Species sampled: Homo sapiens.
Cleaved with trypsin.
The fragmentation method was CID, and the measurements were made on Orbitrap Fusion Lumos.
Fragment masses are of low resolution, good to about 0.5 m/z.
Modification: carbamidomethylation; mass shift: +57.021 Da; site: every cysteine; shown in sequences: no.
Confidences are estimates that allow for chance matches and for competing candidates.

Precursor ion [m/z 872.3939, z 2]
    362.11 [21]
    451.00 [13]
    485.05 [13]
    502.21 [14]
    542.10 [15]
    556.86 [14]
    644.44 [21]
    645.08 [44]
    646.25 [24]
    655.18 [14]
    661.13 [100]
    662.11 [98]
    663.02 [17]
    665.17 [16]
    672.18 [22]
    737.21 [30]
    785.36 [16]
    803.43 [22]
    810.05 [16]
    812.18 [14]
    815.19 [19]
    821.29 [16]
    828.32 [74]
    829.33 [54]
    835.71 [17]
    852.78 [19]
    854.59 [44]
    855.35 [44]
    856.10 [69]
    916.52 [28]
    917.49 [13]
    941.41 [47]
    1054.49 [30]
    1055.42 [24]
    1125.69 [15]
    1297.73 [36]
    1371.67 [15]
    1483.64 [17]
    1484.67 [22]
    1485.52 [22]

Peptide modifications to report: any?
Yes. On the peptide: oxidation on M1 and dioxidation on M11.

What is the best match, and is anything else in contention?
M(+15.99)IDAGDALIYM(+31.99)EPEK
Confidence: fairly confident
Alternatives: none in contention

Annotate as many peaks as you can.
502.21 -> y4, 665.17 -> y5, 828.32 -> y6, 941.41 -> y7, 1054.49 -> y8, 1125.69 -> y9, 1297.73 -> y11, 1483.64 -> y13, 803.43 -> b8, 916.52 -> b9, 1371.67 -> b12, 785.36 -> b8-H2O, 917.49 -> b9 isotope, 1055.42 -> y8 isotope